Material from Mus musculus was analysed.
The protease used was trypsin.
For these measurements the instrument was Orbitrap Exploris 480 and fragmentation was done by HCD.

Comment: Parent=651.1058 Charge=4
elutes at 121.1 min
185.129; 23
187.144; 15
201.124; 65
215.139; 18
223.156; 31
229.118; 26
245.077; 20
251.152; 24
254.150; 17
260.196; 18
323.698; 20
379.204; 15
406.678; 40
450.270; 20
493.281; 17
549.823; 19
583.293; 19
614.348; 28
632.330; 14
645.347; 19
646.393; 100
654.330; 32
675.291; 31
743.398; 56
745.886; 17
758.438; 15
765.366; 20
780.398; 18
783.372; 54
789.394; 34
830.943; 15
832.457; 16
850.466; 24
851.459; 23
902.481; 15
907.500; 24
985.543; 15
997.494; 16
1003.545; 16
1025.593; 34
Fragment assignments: y4 (450.270); y6 (646.393); y6^2+ (323.698); y9 (1003.545); b6 (645.347); b7 (758.438); b9 (985.543); b9^2+ (493.281); b10^2+ (549.823); b11^2+ (614.348); b14^2+ (743.398); int(PVG) (254.150)
Call: GLSHLHILNLESNGLDEIPVGVFK, probability 0.90
Modified residues: none; Calculated mass: 2600.3962 Da; Precursor mass error: -0.8 ppm; Intensity explained: 33%; Protein match: Toll-like receptor 3 (Tlr3, Q99MB1); Location: 561-584; Taxon: Mus musculus; Measured neutral mass: 2600.394 Da; Stretches of unproven order: G1-H6, L8-N9, S12-G14, D16-I18, P19-V20, G21-K24